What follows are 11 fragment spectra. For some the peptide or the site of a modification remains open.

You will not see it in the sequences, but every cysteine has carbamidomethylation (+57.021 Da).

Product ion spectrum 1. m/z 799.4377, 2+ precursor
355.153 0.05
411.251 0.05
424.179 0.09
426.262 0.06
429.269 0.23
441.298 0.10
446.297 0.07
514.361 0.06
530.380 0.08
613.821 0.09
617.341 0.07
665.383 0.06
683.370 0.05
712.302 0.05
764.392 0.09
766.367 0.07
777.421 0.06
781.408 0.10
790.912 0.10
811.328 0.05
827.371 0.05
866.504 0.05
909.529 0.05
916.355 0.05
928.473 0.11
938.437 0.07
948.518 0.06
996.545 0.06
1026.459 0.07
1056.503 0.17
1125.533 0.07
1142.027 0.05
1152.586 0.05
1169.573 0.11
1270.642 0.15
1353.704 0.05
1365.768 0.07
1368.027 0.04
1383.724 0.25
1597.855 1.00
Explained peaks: 429.27 b4, 683.37 y13-H2O(2+), 790.91 precursor-NH3(2+), 938.44 y9-NH3, 1056.50 y10, 1152.59 y11-NH3, 1270.64 y12, 1383.72 y13
Match: TILTLTGVSSLEDVK, carrying a sodium ion in place of a proton (+21.982 Da) at an undetermined site
Confidence in the match: tentative
Lower-ranked matches: -

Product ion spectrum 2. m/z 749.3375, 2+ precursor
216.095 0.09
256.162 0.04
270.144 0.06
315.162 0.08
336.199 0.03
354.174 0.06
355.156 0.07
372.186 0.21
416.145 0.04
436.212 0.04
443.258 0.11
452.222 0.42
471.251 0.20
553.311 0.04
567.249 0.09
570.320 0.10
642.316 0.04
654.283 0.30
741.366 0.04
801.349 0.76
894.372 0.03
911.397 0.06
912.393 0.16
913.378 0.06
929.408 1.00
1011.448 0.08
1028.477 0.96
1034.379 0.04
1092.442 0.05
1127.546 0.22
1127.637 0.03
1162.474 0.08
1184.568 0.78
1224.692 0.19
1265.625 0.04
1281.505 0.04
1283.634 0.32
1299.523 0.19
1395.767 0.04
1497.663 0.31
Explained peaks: no assignments
Match: unidentified

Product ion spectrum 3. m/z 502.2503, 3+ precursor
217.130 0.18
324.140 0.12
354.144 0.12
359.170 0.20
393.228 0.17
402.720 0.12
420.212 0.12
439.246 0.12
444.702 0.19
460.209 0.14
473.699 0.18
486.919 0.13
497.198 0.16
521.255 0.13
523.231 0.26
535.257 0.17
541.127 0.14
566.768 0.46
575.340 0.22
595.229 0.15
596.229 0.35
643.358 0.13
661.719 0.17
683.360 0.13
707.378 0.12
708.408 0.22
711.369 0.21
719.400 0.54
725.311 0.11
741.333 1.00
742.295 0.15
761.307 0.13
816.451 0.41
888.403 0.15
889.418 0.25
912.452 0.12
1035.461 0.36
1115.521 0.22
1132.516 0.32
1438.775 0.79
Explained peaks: 444.70 y7(2+), 535.26 y4, 566.77 y9(2+), 741.33 y6, 888.40 y7, 1035.46 y8, 1132.52 y9
Match: MIKPFFHS(-18.01)LCDK
Confidence in the match: speculative
Lower-ranked matches: -

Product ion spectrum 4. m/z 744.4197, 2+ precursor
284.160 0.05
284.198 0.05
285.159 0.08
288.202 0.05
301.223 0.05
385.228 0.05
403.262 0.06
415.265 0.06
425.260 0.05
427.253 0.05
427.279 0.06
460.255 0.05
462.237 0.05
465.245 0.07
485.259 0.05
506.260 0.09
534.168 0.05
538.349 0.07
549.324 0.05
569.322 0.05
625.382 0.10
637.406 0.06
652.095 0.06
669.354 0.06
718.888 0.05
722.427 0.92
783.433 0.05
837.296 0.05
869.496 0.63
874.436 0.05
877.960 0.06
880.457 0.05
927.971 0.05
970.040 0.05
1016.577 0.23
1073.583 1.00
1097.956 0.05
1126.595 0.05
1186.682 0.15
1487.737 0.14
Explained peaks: 284.16 b3-H2O, 284.20 internal-LLG, 425.26 y3, 538.35 y4, 625.38 y5, 722.43 y6, 869.50 y7, 1016.58 y8, 1073.58 y9, 1186.68 y10
Match: STLLGFFPSIIHR
Confidence in the match: firm
Lower-ranked matches: -
Calculated mass: 1486.8296 Da
Share of listed intensity explained: 66%
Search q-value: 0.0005
Cleavage: one end was not made by the enzyme

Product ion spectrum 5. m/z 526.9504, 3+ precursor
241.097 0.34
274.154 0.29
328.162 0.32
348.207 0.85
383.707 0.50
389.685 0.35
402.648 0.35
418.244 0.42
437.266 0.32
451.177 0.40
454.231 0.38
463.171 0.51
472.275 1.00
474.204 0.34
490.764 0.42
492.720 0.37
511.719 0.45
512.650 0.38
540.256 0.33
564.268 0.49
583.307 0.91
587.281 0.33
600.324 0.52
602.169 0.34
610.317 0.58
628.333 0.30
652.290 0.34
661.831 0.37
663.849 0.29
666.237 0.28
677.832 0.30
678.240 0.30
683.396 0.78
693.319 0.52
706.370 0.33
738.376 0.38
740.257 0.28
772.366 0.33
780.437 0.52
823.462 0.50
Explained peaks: 328.16 internal-AQQ, 454.23 internal-QPDL, 472.28 y4, 583.31 y5-NH3, 600.32 y5, 610.32 b5, 706.37 b6-NH3, 780.44 b7
Match: QLKE(-18.01)ELGAQQPDLK
Confidence in the match: speculative
Lower-ranked matches: QLKEE(-18.01)LGAQQPDLK, speculative

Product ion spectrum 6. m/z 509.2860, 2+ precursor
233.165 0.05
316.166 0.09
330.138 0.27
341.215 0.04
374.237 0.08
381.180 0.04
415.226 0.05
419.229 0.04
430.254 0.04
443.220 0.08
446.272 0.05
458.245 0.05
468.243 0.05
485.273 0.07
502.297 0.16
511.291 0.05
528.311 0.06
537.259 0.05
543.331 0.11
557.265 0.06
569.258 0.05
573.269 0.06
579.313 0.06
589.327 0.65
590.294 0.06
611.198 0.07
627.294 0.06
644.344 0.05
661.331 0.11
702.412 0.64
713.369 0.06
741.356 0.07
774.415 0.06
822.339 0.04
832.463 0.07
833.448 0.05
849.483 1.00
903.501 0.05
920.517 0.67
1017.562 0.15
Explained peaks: 316.17 b3, 330.14 internal-SQN, 374.24 y3, 419.23 internal-AFLS, 443.22 internal-LSQN, 485.27 y4-NH3, 502.30 y4, 589.33 y5, 644.34 b6, 702.41 y6, 741.36 b7-NH3, 832.46 y7-NH3, 849.48 y7, 903.50 y8-NH3, 920.52 y8
Match: PAFLSQNIK
Confidence in the match: firm
Lower-ranked matches: -
Calculated mass: 1016.5655 Da
Share of listed intensity explained: 73%
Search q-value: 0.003
Source protein: Izumo sperm-egg fusion protein 4 (Izumo4, D3Z690)
Cleavage: one end was not made by the enzyme

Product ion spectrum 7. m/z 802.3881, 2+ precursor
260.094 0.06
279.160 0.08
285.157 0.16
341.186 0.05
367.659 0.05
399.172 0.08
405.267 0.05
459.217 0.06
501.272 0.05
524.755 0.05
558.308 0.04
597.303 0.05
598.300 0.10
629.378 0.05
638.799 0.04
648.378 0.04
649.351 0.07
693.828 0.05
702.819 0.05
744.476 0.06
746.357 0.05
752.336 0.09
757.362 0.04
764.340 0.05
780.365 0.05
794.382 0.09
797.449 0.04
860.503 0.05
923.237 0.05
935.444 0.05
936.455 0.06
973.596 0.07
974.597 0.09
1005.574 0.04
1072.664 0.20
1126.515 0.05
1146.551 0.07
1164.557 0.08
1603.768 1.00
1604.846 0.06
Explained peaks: 459.22 b4, 693.83 y12-NH3(2+), 1146.55 b11-NH3, 1603.77 precursor
Match: TVEEAAQLALDYMK + a sodium ion in place of a proton (+21.982 Da) (site open)
Confidence in the match: tentative
Lower-ranked matches: -

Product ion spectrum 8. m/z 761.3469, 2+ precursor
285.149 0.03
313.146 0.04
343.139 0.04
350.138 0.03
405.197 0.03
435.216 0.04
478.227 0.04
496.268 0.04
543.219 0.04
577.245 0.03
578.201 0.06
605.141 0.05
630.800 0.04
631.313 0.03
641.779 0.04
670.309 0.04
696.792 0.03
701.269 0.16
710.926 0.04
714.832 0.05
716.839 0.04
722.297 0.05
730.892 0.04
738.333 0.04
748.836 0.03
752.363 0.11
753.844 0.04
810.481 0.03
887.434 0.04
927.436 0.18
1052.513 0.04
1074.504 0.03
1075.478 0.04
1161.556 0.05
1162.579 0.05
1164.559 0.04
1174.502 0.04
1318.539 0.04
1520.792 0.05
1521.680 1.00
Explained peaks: 343.14 b3-H2O, 577.25 b5-H2O, 630.80 y12(2+), 701.27 y7, 927.44 y9, 1074.50 y10, 1174.50 b10, 1521.68 precursor
Match: CTVSFLLSEDGSGK with a sodium ion in place of a proton (+21.982 Da); the site is not settled
Confidence in the match: good
Lower-ranked matches: -
Source protein: Hexokinase-1 (Hk1, P17710)

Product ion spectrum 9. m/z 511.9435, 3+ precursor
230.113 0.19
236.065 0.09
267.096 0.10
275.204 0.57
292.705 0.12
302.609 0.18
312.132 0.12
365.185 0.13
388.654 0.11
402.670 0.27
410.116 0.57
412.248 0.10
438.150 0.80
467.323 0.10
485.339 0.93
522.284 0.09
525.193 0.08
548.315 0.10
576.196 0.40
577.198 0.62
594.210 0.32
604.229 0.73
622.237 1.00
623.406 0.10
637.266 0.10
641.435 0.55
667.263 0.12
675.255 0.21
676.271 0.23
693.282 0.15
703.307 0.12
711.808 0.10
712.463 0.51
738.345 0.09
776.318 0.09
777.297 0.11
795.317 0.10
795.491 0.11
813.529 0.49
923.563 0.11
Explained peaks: no assignments
Match: no peptide assigned

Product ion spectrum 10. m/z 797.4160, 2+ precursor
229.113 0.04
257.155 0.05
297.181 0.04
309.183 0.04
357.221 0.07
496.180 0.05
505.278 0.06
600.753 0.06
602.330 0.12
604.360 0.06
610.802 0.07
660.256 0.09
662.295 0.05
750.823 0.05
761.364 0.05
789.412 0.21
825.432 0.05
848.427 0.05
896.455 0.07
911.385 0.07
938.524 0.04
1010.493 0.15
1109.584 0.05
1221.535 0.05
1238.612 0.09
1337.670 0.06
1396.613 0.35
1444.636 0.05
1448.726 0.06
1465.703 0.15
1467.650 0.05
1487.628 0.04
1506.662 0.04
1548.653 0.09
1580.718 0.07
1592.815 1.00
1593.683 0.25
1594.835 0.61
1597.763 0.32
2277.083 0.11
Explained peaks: 505.28 y4, 610.80 y11-H2O(2+), 896.46 y7, 1010.49 y9, 1238.61 y11, 1337.67 y12, 1448.73 y13-NH3
Match: KQVVEGGYEVLNMK
Confidence in the match: good
Lower-ranked matches: -
Calculated mass: 1592.8232 Da
Share of listed intensity explained: 11%
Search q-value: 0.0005
Source protein: L-lactate dehydrogenase C chain (Ldhc, P00342)
Cleavage: one end was not made by the enzyme

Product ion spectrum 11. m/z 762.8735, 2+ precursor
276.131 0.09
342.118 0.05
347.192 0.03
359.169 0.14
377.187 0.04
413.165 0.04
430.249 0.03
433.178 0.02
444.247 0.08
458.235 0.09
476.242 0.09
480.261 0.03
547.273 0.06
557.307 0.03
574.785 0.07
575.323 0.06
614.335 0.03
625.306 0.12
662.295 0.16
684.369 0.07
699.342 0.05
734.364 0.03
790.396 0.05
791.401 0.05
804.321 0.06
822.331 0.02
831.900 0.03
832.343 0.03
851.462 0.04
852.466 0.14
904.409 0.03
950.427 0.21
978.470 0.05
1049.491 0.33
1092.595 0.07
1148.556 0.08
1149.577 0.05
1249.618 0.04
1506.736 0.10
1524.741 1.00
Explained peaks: 276.13 b3, 347.19 y3, 359.17 b4-H2O, 377.19 b4, 458.24 b5-H2O, 476.24 b5, 547.27 y5, 557.31 b6-H2O, 574.79 y10(2+), 575.32 b6, 625.31 y11(2+), 662.30 y6, 734.36 y13(2+), 790.40 y7, 791.40 y7 13C, 950.43 y8, 978.47 b9, 1049.49 b10, 1148.56 y10, 1249.62 y11, 1524.74 precursor
Match: GAFTVVCKDAEEAK
Confidence in the match: firm
Lower-ranked matches: -
Calculated mass: 1523.7290 Da
Share of listed intensity explained: 74%
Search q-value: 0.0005
Source protein: Aspartate aminotransferase, mitochondrial (Got2, P05202)
Cleavage: one end was not made by the enzyme

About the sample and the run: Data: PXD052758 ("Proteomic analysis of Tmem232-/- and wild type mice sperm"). Sample source (organism): Mus musculus. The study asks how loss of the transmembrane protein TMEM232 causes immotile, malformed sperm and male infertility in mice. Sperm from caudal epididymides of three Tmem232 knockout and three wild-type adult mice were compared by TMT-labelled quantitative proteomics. Digested with trypsin. The instrument was timsTOF Pro. These are deconvoluted peaks, so an ion of higher charge, the precursor included, can appear at its 1+ m/z.